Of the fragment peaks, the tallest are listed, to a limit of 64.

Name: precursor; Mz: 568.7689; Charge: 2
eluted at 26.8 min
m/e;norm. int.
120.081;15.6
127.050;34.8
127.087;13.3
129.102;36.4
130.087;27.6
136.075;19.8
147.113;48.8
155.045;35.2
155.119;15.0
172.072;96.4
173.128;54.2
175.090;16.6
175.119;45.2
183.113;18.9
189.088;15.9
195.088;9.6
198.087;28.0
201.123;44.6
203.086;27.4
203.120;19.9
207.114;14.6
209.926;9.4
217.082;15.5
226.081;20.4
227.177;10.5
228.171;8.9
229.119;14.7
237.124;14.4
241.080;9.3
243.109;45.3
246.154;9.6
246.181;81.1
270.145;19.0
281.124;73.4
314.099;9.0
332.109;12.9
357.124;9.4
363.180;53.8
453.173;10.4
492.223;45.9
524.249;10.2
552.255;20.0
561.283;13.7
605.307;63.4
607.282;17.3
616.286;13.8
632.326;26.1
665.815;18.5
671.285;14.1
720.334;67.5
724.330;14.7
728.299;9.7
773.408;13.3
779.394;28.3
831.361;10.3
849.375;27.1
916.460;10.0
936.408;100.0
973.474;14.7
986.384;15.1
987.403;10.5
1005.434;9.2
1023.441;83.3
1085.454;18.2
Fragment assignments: [(175.119, "y1 +R"), (363.180, "y3 +GM"), (492.223, "y4 +E"), (605.307, "y5 +I"), (720.334, "y6 +D"), (849.375, "y7 +E"), (936.408, "y8 +S"), (1023.441, "y9 +S"), (201.123, "b2 +LS"), (1005.434, "y9-H2O"), (183.113, "b2-H2O"), (270.145, "b3-H2O"), (173.128, "a2"), (314.099, "int SED-H2O"), (332.109, "int SED")]
Ranking:
#1 LSSEDIEGMR (prob. 99%)
PTMs: none | Monoisotopic mass: 1135.5179 Da | Precursor mass error: +4.7 ppm | Matched intensity: 38% | Cleavages seen: 8 of 9 | Source protein: Methionine aminopeptidase 1 (METAP1, P53582) | Position in protein: 131-140 | Protein's organism: Homo sapiens | Measured neutral mass: 1135.523 Da | Specificity: one end was not made by the enzyme

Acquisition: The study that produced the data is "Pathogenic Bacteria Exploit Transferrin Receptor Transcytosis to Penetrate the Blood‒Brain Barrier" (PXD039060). The sample analysed here came from Homo sapiens. Sample conditions: strain: HBMEC (human brain microvascular endothelial cells). Protease for the digest: trypsin. Instrument: Q Exactive HF, HCD.